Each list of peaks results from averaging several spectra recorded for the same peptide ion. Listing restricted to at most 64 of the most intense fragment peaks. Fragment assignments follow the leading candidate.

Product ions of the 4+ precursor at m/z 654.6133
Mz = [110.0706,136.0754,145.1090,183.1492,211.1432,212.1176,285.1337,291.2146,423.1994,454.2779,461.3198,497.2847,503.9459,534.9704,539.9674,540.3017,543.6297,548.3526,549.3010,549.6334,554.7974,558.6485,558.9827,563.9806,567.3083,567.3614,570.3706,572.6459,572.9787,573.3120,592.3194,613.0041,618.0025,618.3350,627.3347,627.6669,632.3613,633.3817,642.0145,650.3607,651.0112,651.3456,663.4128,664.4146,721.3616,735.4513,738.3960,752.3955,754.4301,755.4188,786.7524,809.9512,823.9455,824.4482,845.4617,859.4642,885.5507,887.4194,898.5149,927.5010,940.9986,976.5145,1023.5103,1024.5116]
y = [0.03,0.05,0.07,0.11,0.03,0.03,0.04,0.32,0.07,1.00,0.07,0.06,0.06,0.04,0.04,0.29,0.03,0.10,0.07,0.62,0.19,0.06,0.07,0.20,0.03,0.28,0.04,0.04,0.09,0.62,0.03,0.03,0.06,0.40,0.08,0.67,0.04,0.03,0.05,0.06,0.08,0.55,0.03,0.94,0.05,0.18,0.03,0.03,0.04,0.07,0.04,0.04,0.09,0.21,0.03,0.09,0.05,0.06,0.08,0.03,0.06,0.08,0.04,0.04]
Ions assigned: y1 = 291.2146 | y2 = 454.2779 | y3 = 567.3614 | y4 = 664.4146 | y5 = 735.4513 | y6 = 898.5149 | y9 2+ = 618.3350 | y10 2+ = 754.4301 | y12 3+ = 632.3613 | y16 3+ = 786.7524 | b4 = 592.3194 | b5 = 721.3616 | b6 2+ = 497.2847 | b7 2+ = 554.7974 | b9 2+ = 755.4188 | b9 3+ = 503.9459 | b10 2+ = 823.9455 | b10 3+ = 549.6334 | b11 2+ = 859.4642 | b11 3+ = 573.3120 | b12 2+ = 940.9986 | b12 3+ = 627.6669 | b13 2+ = 976.5145 | b13 3+ = 651.3456 | parent-NH3 4+ = 650.3607 | int PI-CO = 183.1492 | int PI = 211.1432 | immonium H = 110.0706 | immonium Y = 136.0754 | whole tag = 145.1090
Top candidate: [+144.1021]-LGYNEK[+144.1021]DK[+144.1021]EHAYAPIYK[+144.1021] (firm, 99%)
Modifications: an iTRAQ 4-plex tag on the N-terminus, an iTRAQ 4-plex tag on K6, an iTRAQ 4-plex tag on K8 and an iTRAQ 4-plex tag on K17
Molecular formula: C110[13C]12H187N27[15N]4O32
Theoretical neutral mass: 2614.4242 Da
Bonds covered: 14 of 16
Source protein: Inositol-3-phosphate synthase 1 (INO1, Q8I3Y8)

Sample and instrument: The sample derives from Plasmodium falciparum. The fragmentation method was HCD.